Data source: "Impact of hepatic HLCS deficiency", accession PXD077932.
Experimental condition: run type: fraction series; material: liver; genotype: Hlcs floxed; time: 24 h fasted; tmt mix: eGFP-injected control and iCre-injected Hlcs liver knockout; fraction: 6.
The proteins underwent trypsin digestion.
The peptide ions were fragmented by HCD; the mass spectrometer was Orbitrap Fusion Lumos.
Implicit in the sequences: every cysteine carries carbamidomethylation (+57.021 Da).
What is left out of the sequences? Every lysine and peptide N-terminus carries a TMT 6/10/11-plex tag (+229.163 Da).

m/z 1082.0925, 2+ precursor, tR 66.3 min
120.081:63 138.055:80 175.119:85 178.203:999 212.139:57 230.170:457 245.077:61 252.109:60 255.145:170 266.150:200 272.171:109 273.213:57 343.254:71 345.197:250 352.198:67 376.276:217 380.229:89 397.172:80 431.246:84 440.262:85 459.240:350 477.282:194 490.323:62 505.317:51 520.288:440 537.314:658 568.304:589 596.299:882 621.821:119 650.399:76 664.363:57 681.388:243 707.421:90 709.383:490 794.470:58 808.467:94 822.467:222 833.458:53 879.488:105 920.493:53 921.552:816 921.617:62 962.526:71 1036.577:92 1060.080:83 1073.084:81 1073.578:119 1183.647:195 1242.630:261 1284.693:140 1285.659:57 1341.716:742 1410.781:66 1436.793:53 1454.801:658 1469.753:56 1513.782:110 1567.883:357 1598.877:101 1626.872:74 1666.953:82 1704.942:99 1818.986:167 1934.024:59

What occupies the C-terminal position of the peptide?
Arginine, symbol R.

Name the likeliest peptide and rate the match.
DNHLLGTFDLTGIPPAPR - 99%

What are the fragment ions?
m/z 596.299: b3
m/z 921.552: y9
m/z 1341.716: y13
m/z 537.314: y5
m/z 1454.801: y14
m/z 568.304: a3
m/z 709.383: b4
m/z 230.170: cleaved tag
m/z 520.288: y5-17
m/z 1567.883: y15
m/z 459.240: b2
m/z 1242.630: b9
m/z 345.197: b1
m/z 681.388: a4
m/z 822.467: b5
m/z 266.150: internal-PPA
m/z 1183.647: y11
m/z 255.145: y2-17
m/z 1818.986: y17
m/z 1284.693: y12
m/z 1073.578: prec-17^2
m/z 621.821: b9^2
m/z 1513.782: b12
m/z 272.171: y2
m/z 879.488: b6
m/z 1598.877: a13
m/z 1704.942: y16
m/z 808.467: y8
m/z 1036.577: y10
m/z 707.421: y7
m/z 175.119: y1
m/z 440.262: y4
m/z 431.246: a2
m/z 1073.084: prec-18^2
m/z 650.399: y6
m/z 1626.872: b13
m/z 962.526: b7-18
m/z 120.081: Imm-F
m/z 252.109: internal-NH
m/z 794.470: a5
m/z 1436.793: y14-18